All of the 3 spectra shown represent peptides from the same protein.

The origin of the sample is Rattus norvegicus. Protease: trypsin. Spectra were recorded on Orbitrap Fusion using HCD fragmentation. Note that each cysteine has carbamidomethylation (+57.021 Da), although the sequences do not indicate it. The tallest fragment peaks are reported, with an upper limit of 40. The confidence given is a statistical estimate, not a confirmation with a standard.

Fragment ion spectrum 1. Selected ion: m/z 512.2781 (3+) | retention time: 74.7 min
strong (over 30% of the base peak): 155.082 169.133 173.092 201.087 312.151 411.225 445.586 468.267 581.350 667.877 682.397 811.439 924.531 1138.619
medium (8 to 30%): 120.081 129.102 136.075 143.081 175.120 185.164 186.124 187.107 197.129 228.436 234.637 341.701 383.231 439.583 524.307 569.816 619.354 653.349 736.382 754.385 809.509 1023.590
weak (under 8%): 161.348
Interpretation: AEPVDVLETLGVHR, 99%
Peaks accounted for: 173.092 (a2); 468.267 (y4); 169.133 (int PV-CO); 811.439 (y7); 201.087 (b2); 924.531 (y8); 411.225 (int PVDV); 1138.619 (y10); 682.397 (y6); 667.877 (y12^2); 581.350 (y5); 445.586 (y12^3); 524.307 (int PVDVL); 197.129 (int PV); 653.349 (int PVDVLE); 569.816 (y10^2); 175.120 (y1); 1023.590 (y9); 619.354 (y11^2); 234.637 (y4^2); 341.701 (y6^2)

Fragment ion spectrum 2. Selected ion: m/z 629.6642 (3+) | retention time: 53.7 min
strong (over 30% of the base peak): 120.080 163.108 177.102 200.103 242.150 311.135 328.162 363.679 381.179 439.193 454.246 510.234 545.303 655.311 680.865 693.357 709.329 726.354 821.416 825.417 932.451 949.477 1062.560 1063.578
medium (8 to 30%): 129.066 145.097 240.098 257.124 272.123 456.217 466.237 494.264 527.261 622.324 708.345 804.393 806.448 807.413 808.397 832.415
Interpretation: QQAQAQAVLQQAQLSM(+15.99)K, 99%
Peaks accounted for: 726.354 (b7); 328.162 (b3); 709.329 (b7-NH3); 680.865 (y12^2); 949.477 (y8); 821.416 (y7); 693.357 (y6); 1062.560 (y9); 655.311 (b6); 932.451 (y8-NH3); 381.179 (y3); 825.417 (b8); 200.103 (int QA); 242.150 (int LQ); 311.135 (b3-NH3); 439.193 (b4-NH3); 510.234 (b5-NH3); 804.393 (y7-NH3); 240.098 (b2-NH3); 257.124 (b2); 708.345 (b7-H2O); 527.261 (b5); 466.237 (y8-H2O^2); 808.397 (b8-NH3); 456.217 (b4); 494.264 (y4); 622.324 (y5); 807.413 (b8-H2O)

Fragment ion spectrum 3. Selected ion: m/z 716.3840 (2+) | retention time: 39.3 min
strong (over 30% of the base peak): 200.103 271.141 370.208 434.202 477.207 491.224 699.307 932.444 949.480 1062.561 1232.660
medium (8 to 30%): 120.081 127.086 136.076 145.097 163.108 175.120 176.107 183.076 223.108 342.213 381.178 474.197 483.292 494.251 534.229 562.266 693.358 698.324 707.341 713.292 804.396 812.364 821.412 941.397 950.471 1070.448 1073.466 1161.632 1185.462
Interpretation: AQAVLQQAQLSM(+15.99)K, 99%
Peaks accounted for: 200.103 (b2); 271.141 (b3); 1062.561 (y9); 949.480 (y8); 1232.660 (y11); 932.444 (y8-NH3); 370.208 (b4); 1161.632 (y10); 693.358 (y6); 821.412 (y7); 183.076 (b2-NH3); 381.178 (y3); 804.396 (y7-NH3); 342.213 (a4); 483.292 (b5)

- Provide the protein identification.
  Alpha 4 type V collagen (Col5a3, Q9JI04).